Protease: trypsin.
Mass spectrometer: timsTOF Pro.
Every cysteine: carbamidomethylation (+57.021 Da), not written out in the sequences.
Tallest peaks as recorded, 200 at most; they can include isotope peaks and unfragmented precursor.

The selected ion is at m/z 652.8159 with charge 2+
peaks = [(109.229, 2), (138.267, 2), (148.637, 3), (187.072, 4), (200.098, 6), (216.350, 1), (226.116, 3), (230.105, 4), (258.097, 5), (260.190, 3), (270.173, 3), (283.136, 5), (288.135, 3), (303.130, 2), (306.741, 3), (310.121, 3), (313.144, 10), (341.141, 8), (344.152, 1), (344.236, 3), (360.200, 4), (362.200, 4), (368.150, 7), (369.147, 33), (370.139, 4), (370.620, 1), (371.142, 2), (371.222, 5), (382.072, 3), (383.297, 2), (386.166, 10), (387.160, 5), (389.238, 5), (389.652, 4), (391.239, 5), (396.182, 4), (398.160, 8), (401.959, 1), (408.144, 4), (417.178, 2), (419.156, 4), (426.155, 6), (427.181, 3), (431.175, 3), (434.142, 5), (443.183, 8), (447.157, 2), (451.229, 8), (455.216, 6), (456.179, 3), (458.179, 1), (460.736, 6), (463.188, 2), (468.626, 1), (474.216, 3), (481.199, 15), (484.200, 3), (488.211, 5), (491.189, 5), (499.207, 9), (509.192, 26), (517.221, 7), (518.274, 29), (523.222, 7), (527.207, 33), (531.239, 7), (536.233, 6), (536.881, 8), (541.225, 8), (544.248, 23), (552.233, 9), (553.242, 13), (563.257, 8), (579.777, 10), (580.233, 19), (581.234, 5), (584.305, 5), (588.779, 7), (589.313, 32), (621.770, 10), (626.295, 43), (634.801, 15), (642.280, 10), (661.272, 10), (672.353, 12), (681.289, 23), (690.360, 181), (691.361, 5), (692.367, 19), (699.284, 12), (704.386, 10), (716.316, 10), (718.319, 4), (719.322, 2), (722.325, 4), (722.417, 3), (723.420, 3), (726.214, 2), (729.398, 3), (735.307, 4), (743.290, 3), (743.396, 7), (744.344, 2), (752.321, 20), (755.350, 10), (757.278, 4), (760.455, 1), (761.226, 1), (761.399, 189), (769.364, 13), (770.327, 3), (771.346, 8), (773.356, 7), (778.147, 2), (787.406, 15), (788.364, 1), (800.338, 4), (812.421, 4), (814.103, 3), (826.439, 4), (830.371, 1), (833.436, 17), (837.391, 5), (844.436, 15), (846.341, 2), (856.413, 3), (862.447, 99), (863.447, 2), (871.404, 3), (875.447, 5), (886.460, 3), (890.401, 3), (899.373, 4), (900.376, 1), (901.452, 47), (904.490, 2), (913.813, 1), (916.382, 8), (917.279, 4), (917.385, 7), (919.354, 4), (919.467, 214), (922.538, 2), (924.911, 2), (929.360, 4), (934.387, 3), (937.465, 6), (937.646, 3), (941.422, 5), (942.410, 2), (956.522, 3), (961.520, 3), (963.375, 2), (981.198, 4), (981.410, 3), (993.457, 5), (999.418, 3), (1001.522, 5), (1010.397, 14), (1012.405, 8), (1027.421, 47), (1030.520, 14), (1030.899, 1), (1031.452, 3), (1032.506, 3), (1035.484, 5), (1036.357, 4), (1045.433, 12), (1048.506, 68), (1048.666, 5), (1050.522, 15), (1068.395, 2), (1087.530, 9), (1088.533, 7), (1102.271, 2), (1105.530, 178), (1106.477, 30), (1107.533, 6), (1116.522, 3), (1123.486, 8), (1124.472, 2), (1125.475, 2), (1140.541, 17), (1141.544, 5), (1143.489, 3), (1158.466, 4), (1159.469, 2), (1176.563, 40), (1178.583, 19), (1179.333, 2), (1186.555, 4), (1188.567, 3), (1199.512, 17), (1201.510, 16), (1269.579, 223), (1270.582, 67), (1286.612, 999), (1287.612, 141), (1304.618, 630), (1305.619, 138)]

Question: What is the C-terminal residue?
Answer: K, lysine.

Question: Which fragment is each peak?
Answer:
  260.19 y2
  389.24 y3
  518.27 y4
  589.31 y5
  690.36 y6
  761.40 y7
  862.45 y8
  919.47 y9
  1048.51 y10
  1105.53 y11
  1176.56 y12
  588.78 y12++
  200.10 b2
  386.17 b4
  443.18 b5
  716.32 b8
  916.38 b10
  1045.43 b11
  371.22 y3-H2O
  672.35 y6-H2O
  743.40 y7-H2O
  844.44 y8-H2O
  901.45 y9-H2O
  451.23 y9-H2O++
  1087.53 y11-H2O
  579.78 y12-H2O++
  368.15 b4-H2O
  426.16 b5-NH3
  527.21 b6-NH3
  699.28 b8-NH3
  770.33 b9-NH3
  899.37 b10-NH3
  1027.42 b11-H2O
  1304.62 p
  431.18 int. TAEE
  691.36 y6 iso1
  863.45 y8 iso1
  900.38 b10-NH3 iso1
  917.39 b10 iso1
  1088.53 y11-H2O iso1
  1305.62 p iso1

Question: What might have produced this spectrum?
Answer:
  QAGEGTATAEEIK - confident